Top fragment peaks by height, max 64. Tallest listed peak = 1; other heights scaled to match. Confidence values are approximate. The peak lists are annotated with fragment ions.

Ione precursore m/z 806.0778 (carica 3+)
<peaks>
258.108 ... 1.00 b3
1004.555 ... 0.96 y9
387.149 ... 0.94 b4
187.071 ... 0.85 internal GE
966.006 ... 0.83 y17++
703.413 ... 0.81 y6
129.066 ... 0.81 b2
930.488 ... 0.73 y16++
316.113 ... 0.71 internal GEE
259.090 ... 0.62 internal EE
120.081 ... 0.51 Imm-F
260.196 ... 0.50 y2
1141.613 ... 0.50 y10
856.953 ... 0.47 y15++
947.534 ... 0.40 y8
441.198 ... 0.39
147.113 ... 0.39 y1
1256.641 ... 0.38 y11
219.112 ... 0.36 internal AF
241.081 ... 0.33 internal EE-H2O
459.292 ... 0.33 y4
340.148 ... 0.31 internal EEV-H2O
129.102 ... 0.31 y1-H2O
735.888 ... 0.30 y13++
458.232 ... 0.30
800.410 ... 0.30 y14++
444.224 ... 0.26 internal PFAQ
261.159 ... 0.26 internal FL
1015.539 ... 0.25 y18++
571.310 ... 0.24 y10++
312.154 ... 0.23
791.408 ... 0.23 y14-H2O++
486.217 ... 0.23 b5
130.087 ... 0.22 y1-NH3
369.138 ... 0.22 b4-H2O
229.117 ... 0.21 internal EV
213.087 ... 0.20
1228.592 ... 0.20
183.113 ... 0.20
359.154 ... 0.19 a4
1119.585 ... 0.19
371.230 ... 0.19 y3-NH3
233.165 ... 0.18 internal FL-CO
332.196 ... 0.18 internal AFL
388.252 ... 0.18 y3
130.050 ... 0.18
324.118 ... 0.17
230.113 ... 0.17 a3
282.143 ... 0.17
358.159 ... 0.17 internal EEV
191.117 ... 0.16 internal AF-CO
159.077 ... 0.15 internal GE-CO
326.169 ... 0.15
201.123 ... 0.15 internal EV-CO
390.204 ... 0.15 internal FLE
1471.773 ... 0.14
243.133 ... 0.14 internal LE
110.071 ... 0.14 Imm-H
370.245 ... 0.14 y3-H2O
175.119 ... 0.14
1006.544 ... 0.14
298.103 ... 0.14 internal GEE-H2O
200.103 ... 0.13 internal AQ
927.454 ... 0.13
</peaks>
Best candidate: AGEEVAFLETIDHGPFPFAQLK [99%]
Mods: none; Chemical formula: C113H166N26O33; Explained intensity: 86%; Cleavages seen: 17 of 21; Precursor neutral mass: 2415.212 Da; Residues the ladder does not order: A1-G2, T10-I11, P15-F16, P17-F18

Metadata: The peptides result from digestion with trypsin. Fragmentation by HCD; spectra measured on Q Exactive.